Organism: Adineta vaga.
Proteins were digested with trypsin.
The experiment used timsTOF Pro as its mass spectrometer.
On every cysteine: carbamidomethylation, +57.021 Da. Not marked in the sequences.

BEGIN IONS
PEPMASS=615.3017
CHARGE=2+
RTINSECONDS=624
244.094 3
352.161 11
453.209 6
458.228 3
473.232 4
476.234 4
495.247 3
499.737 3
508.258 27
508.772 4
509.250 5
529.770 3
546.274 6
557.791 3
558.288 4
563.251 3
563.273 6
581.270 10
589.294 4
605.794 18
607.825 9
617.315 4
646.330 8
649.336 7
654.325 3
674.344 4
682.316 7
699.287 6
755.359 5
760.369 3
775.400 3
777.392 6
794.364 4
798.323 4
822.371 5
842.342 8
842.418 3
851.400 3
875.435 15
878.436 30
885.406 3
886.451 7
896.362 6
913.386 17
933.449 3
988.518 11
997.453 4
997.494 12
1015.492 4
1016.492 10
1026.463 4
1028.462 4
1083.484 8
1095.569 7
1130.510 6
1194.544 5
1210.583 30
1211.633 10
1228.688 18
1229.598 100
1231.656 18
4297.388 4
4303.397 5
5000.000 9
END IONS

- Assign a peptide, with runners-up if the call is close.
  DVHTQTCAIGK 99%

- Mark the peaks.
  b3 = 352.161, b4 = 453.209, y9-NH3^2 = 499.737, y9^2 = 508.258, y10^2 = 557.791, y10^2 iso1 = 558.288, b5-H2O = 563.251, b5 = 581.270, y6 = 649.336, a6 = 654.325, b6 = 682.316, y7-NH3 = 760.369, y7 = 777.392, b7 = 842.342, y8 = 878.436, b8-NH3 = 896.362, b8 = 913.386, y9-H2O = 997.494, y9 = 1015.492, b9 = 1026.463, b10 = 1083.484, precursor = 1229.598

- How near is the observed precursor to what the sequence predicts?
  From the calculated m/z, 615.3008, an error of +1.5 ppm follows.

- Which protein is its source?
  Tyrosine-protein phosphatase non-receptor type 23 (EDS130_LOCUS17458, A0A814KHZ1, Adineta ricciae), residues 1375 to 1385; number of other genes with the same peptide: 3.